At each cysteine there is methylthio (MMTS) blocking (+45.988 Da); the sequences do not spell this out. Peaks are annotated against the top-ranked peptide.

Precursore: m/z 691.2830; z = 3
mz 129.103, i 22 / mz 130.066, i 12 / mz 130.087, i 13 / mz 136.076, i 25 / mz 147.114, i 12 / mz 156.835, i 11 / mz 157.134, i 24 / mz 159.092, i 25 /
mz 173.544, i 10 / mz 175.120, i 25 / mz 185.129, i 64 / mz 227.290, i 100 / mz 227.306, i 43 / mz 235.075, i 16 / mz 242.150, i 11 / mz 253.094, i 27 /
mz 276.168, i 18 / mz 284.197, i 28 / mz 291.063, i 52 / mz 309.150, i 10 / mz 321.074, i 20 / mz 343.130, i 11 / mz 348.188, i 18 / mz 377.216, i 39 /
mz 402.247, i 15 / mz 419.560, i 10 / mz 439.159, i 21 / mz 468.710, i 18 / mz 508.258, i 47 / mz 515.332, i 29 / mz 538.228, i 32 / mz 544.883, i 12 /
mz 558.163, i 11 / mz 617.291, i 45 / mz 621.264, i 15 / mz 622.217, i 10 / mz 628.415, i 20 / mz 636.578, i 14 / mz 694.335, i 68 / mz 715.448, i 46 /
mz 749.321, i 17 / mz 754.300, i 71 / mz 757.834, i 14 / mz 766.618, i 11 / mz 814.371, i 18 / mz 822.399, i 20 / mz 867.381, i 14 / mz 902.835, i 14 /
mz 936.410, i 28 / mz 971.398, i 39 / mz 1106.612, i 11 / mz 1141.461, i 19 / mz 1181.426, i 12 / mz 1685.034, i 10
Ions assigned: 175.120 = y1 +R, 276.168 = y2 +T, 377.216 = y3 +T, 508.258 = y4 +M, 694.335 = y5 +W, 822.399 = y6 +Q, 971.398 = y7 +C, 253.094 = b2 +HD, 439.159 = b4 +GE, 538.228 = b5 +V, 754.300 = b7 +TD, 867.381 = b8 +L, 1141.461 = y9-64, 621.264 = b6-18, 936.410 = b9-18, 468.710 = b9-18^2, 159.092 = Imm-W
Hits:
- HDGEVTDLSM[+15.9949]CQWMTTR: firm, 99%
PTMs: oxidation on M10
Formula: C83H130N24O30S4
Monoisotopic mass: 2070.8268 Da
Mass error: +0.2 ppm
Share of listed intensity explained: 39%
Bonds covered: 12 of 16
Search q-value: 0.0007
Observed mass: 2070.827 Da
Residues whose order the peaks leave open: H1-D2, G3-E4, T6-D7, S9-M10

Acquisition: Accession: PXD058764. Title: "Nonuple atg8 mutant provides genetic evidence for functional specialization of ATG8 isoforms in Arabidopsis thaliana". The sample originates from Arabidopsis thaliana. The study tests whether the nine ATG8 isoforms of Arabidopsis thaliana have specialised functions, using a nonuple atg8 mutant complemented with single isoforms. Proximity labelling proteomics (TurboID fused to ATG8A or ATG8H, with TurboID alone as control) in seedlings under nitrogen starvation or control medium identifies isoform-specific interactors. Sample details: strain: Col-0; material: seedlings, 7-day-old; extract: streptavidin pull-down of biotinylated proteins, on-bead trypsin digest. enzyme=trypsin. Instrument: Orbitrap Exploris 480 (fragmentation by HCD).